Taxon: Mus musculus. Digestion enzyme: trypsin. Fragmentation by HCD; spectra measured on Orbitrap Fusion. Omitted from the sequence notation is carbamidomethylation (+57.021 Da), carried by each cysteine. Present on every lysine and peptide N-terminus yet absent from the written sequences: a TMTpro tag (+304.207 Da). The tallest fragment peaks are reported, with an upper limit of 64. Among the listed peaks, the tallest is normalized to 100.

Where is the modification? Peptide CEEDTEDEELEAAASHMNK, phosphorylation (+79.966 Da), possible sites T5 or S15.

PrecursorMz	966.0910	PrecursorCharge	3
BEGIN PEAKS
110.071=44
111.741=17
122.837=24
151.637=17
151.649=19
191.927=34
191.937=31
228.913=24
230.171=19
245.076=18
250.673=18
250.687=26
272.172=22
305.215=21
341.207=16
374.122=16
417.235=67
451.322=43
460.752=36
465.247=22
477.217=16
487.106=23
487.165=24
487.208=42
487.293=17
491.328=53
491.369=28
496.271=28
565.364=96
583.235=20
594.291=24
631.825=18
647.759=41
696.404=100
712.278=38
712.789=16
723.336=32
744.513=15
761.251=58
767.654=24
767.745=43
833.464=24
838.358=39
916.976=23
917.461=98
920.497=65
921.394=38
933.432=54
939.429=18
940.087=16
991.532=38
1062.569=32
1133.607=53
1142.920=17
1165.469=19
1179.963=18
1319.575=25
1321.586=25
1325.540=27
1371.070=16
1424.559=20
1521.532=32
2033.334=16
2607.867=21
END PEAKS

It is on T5, making the peptide CEEDT[Phospho]EDEELEAAASHMNK. The fragment evidence, y(5) at 920.497, y(6) at 991.532 and y(8) at 1133.607, agrees with T5 but not with S15.

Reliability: near certain
Fragment ions:
- 451.322: y(1)
- 565.364: y(2)
- 696.404: y(3)
- 833.464: y(4)
- 417.235: y(4)(2+)
- 920.497: y(5)
- 460.752: y(5)(2+)
- 991.532: y(6)
- 496.271: y(6)(2+)
- 1062.569: y(7)
- 1133.607: y(8)
- 631.825: y(9)(2+)
- 465.247: b(1)
- 594.291: b(2)
- 723.336: b(3)
- 838.358: b(4)
- 1521.532: b(9)
- 921.394: b(5)-H3PO4
- 1165.469: b(7)-H3PO4
- 933.432: p-H3PO4(3+)
- 245.076: internal ED
- 374.122: internal EED
- 487.208: internal DEEL
- 110.071: imm H
- 305.215: whole tag